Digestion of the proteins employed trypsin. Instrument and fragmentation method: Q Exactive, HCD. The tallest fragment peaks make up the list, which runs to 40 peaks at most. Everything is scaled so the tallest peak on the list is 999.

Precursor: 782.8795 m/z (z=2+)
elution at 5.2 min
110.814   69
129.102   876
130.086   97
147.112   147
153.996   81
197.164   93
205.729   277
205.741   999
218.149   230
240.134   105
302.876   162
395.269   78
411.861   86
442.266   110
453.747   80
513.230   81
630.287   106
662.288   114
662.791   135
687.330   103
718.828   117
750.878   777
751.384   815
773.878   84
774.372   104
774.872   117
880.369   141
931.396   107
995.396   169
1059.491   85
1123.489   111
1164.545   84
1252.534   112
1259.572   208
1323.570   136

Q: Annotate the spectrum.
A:
* 147.112 = y1 +K
* 218.149 = y2 +A
* 880.369 = y7
* 995.396 = y8 +D
* 1123.489 = y9 +K
* 1252.534 = y10 +E
* 1323.570 = y11 +A
* 662.288 = y11++
* 718.828 = y12++ +L
* 442.266 = b4
* 129.102 = y1-H2O
* 130.086 = y1-NH3
* 687.330 = y6-CH4SO
* 931.396 = y8-CH4SO
* 1059.491 = y9-CH4SO
* 1259.572 = y11-CH4SO
* 630.287 = y11-CH4SO++
* 750.878 = prec-CH4SO++
* 773.878 = prec-H2O++
* 662.791 = y11++ 13C
* 751.384 = prec-CH4SO++ 13C
* 774.372 = prec-H2O++ 13C
* 774.872 = prec-H2O++ 13C2

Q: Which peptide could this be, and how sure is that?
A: KLAEKDEEM(+15.99)EQAK
Chance of being right: 99%

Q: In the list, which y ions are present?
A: y1, y2, y7, y8, y9, y10, y11 and y12.